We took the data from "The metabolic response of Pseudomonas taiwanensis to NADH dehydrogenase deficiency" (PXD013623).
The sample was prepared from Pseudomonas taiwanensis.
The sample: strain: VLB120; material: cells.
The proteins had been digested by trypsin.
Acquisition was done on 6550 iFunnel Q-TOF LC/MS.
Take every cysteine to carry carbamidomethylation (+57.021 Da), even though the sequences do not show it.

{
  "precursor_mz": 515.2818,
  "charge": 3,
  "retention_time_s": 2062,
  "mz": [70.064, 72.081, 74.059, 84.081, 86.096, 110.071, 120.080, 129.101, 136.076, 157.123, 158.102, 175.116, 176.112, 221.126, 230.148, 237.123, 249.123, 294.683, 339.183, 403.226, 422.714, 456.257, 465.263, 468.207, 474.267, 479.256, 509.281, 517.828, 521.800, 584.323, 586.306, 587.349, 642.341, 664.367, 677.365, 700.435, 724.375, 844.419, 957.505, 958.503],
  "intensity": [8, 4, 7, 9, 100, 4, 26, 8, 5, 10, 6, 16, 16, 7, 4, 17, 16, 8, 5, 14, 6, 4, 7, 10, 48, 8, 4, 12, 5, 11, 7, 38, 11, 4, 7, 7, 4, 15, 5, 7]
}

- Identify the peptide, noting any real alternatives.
  FTKPPTGDILAIDR
Confidence: 99%

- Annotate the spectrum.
  70.06 is imm. P | 74.06 is imm. T | 84.08 is imm. K-NH3 | 86.10 is imm. L/I | 120.08 is imm. F | 175.12 is y1 | 221.13 is a2 | 230.15 is internal TK | 249.12 is b2 | 403.23 is y3 | 422.71 is b8²⁺ | 456.26 is b4-H2O | 468.21 is internal PPTGD | 474.27 is b4 | 479.26 is b9²⁺ | 509.28 is precursor-H2O³⁺ | 584.32 is y11²⁺ | 587.35 is y5 | 700.44 is y6 | 844.42 is b8 | 957.51 is b9

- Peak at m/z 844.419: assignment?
  At m/z 844.419: b8, corresponding to the first 8 residues (FTKPPTGD), charge 1+.

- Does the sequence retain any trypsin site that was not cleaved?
  Zero.